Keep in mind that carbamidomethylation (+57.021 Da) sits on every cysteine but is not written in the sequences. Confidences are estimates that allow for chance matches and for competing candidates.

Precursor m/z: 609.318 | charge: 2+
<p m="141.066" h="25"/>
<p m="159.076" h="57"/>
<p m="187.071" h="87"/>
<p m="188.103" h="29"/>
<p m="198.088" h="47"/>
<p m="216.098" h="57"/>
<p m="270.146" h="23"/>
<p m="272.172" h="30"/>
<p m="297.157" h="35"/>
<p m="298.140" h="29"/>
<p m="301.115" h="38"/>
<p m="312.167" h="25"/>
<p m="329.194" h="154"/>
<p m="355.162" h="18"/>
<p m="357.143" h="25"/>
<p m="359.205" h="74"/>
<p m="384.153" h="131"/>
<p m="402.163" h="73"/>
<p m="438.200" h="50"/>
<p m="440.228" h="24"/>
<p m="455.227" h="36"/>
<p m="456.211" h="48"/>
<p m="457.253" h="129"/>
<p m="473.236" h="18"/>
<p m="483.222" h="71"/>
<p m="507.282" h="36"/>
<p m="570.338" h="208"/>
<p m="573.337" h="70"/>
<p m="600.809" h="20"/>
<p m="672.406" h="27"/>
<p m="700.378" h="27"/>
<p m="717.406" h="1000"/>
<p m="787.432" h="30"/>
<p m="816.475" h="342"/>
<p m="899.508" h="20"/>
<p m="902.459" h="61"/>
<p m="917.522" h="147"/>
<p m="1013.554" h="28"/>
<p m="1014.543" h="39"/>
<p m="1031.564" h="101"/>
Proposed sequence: GENTVFLQGPR
Confidence: 0.99
Also possible: none
Calculated mass: 1216.6200 Da | Matched intensity: 86% | Cleavages seen: 8 of 10 | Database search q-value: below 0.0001 | Species: Caenorhabditis elegans | Measured neutral mass: 1216.621 Da | Order taken from the database: G1-E2, P10-R11
Interpreted peaks:
<p m="141.066" h="25"/> "unknown"
<p m="159.076" h="57"/> "a2+"
<p m="187.071" h="87"/> "b2+"
<p m="188.103" h="29"/> "internal-NT-CO"
<p m="198.088" h="47"/> "internal-NT-H2O"
<p m="216.098" h="57"/> "internal-NT"
<p m="270.146" h="23"/> "unknown"
<p m="272.172" h="30"/> "y2+"
<p m="297.157" h="35"/> "unknown"
<p m="298.140" h="29"/> "unknown"
<p m="301.115" h="38"/> "b3+"
<p m="312.167" h="25"/> "y3-NH3+"
<p m="329.194" h="154"/> "y3+"
<p m="355.162" h="18"/> "unknown"
<p m="357.143" h="25"/> "unknown"
<p m="359.205" h="74"/> "y6++"
<p m="384.153" h="131"/> "b4-H2O+"
<p m="402.163" h="73"/> "b4+"
<p m="438.200" h="50"/> "unknown"
<p m="440.228" h="24"/> "y4-NH3+"
<p m="455.227" h="36"/> "unknown"
<p m="456.211" h="48"/> "unknown"
<p m="457.253" h="129"/> "y4+"
<p m="473.236" h="18"/> "unknown"
<p m="483.222" h="71"/> "b5-H2O+"
<p m="507.282" h="36"/> "y9-H2O++"
<p m="570.338" h="208"/> "y5+"
<p m="573.337" h="70"/> "unknown"
<p m="600.809" h="20"/> "prec-NH3++"
<p m="672.406" h="27"/> "unknown"
<p m="700.378" h="27"/> "y6-NH3+"
<p m="717.406" h="1000"/> "y6+"
<p m="787.432" h="30"/> "unknown"
<p m="816.475" h="342"/> "y7+"
<p m="899.508" h="20"/> "y8-H2O+"
<p m="902.459" h="61"/> "unknown"
<p m="917.522" h="147"/> "y8+"
<p m="1013.554" h="28"/> "y9-H2O+"
<p m="1014.543" h="39"/> "y9-NH3+"
<p m="1031.564" h="101"/> "y9+"

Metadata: Sampled organism(s): Caenorhabditis elegans. Experimental condition: material: whole body; genotype: wild type; treatment: Escherichia coli OP50 (control); time: 12 h post L4 (young adult); medium: peptone-free medium plates. Protease: trypsin. Peptides were fragmented with HCD and the spectra were recorded on Orbitrap Fusion Lumos.